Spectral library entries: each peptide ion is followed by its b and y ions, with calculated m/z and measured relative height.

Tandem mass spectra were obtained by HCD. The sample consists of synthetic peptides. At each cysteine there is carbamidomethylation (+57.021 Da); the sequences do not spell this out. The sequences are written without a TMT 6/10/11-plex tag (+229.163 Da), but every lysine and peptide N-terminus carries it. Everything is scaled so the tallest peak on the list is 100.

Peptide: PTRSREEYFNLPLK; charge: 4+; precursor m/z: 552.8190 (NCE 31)
586.41/100 y3
503.93/97 b10^3
755.39/79 b10^2
541.62/59 b11^3
293.71/51 y3^2
376.28/38 y1
489.36/36 y2
811.93/20 b11^2
573.97/7 b12^3
698.36/6 b9^2
465.91/5 b9^3
350.25/3 y4^2
543.30/3 b7^2
362.53/2 b7^3
611.67/2 b13^3
699.50/2 y4
416.89/1 b8^3
478.78/1 b6^2
624.83/1 b8^2

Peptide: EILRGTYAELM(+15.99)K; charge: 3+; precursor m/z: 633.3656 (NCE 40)
631.85/100 b9^2
376.28/71 y1
359.21/45 b1
472.30/44 b2
585.38/40 b3
1262.69/35 b9
567.33/25 b8^2
688.39/25 b10^2
371.24/23 b4^2
523.31/13 y2
531.81/13 b7^2
1133.65/9 b8
1062.61/7 b7
1375.78/7 b10
399.76/5 b5^2
450.28/5 b6^2
636.40/5 y3
741.48/5 b4
765.44/4 y4
836.47/3 y5
899.55/3 b6
262.16/1 y2^2

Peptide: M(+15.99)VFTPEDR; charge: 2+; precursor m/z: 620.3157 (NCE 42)
175.12/100 y1
290.15/52 y2
516.24/38 y4
863.43/13 y7
377.21/11 b1
764.36/11 y6
476.27/5 b2
617.29/5 y5
623.34/4 b3
724.39/4 b4